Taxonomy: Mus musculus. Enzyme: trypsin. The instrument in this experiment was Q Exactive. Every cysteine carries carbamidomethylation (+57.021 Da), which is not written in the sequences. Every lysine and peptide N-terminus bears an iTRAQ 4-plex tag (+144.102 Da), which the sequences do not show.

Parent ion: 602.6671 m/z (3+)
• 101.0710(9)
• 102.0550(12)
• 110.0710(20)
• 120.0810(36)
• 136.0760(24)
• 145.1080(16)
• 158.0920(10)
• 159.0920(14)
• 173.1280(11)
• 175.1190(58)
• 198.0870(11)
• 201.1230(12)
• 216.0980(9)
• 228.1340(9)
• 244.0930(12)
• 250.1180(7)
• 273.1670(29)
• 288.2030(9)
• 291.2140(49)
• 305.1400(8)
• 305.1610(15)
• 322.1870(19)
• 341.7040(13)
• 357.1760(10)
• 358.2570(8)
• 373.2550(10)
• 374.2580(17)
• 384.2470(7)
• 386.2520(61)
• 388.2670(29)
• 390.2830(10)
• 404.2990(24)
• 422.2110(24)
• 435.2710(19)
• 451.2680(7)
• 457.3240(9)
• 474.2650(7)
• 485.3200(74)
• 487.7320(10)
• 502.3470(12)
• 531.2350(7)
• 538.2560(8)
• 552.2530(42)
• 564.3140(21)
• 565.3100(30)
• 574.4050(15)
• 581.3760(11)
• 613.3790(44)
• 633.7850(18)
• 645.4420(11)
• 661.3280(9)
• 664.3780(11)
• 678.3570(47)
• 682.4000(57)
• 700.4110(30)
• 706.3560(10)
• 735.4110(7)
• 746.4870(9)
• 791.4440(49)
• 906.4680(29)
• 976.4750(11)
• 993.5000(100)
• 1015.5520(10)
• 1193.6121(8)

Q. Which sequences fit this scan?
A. QIVQSISDLNEIFR - 99%

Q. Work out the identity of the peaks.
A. 101.0710 = Q immonium, 102.0550 = E immonium, 120.0810 = F immonium, 145.1080 = intact tag, 158.0920 = y(1)-17, 173.1280 = int(SI-28), 175.1190 = y(1), 198.0870 = int(QS-18), 201.1230 = int(SI), 216.0980 = int(QS), 228.1340 = int(VQ), 244.0930 = int(NE), 273.1670 = b(1), 305.1610 = y(2)-17, 322.1870 = y(2), 357.1760 = int(LNE), 358.2570 = a(2), 386.2520 = b(2), 435.2710 = y(3), 457.3240 = a(3), 485.3200 = b(3), 564.3140 = y(4), 613.3790 = b(4), 678.3570 = y(5), 682.4000 = b(5)-18, 700.4110 = b(5), 791.4440 = y(6), 906.4680 = y(7), 976.4750 = y(8)-17, 993.5000 = y(8), 1015.5520 = b(8), 1193.6121 = y(10)

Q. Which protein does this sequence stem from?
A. Syntaxin-16 (Stx16, Q8BVI5), residues 243 to 256.

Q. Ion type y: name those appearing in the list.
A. y1, y2, y3, y4, y5, y6, y7, y8 and y10.

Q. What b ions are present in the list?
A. b1, b2, b3, b4, b5 and b8.